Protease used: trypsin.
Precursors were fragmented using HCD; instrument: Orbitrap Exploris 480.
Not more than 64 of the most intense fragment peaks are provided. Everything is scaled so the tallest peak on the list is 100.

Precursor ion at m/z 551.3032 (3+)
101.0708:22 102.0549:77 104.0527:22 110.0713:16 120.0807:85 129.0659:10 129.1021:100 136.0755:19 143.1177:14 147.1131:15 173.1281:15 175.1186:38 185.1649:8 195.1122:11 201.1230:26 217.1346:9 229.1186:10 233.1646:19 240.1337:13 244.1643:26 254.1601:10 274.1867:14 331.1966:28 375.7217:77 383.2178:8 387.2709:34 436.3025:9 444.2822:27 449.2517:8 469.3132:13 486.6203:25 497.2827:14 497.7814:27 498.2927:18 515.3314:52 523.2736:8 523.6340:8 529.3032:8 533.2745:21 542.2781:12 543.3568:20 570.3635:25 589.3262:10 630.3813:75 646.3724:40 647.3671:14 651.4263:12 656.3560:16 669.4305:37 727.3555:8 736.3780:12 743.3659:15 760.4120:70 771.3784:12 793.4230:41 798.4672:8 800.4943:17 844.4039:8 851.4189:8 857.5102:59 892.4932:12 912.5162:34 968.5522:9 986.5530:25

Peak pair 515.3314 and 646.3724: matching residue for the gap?
Taking the difference yields 131.0410, in agreement with methionine (M), residue mass 131.0405.

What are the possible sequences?
FLKEAFGVNMQIVR
Match probability: 0.99

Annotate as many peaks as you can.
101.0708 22 immonium Q
102.0549 77 immonium E
104.0527 22 immonium M
110.0713 16 unknown
120.0807 85 immonium F
129.0659 10 unknown
129.1021 100 unknown
136.0755 19 unknown
143.1177 14 unknown
147.1131 15 unknown
173.1281 15 unknown
175.1186 38 y1
185.1649 8 unknown
195.1122 11 unknown
201.1230 26 unknown
217.1346 9 unknown
229.1186 10 unknown
233.1646 19 a2
240.1337 13 unknown
244.1643 26 unknown
254.1601 10 unknown
274.1867 14 y2
331.1966 28 unknown
375.7217 77 unknown
383.2178 8 unknown
387.2709 34 y3
436.3025 9 unknown
444.2822 27 unknown
449.2517 8 unknown
469.3132 13 unknown
486.6203 25 unknown
497.2827 14 unknown
497.7814 27 unknown
498.2927 18 unknown
515.3314 52 y4
523.2736 8 unknown
523.6340 8 unknown
529.3032 8 unknown
533.2745 21 unknown
542.2781 12 unknown
543.3568 20 unknown
570.3635 25 unknown
589.3262 10 unknown
630.3813 75 unknown
646.3724 40 y5
647.3671 14 unknown
651.4263 12 unknown
656.3560 16 unknown
669.4305 37 unknown
727.3555 8 unknown
736.3780 12 unknown
743.3659 15 unknown
760.4120 70 y6
771.3784 12 unknown
793.4230 41 b7
798.4672 8 unknown
800.4943 17 unknown
844.4039 8 unknown
851.4189 8 unknown
857.5102 59 unknown
892.4932 12 b8
912.5162 34 unknown
968.5522 9 unknown
986.5530 25 unknown

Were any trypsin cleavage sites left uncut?
It contains 1, located after K3.

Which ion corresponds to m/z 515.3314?
You are looking at y4 at m/z 515.3314, which corresponds to the last 4 residues (QIVR), charge 1+.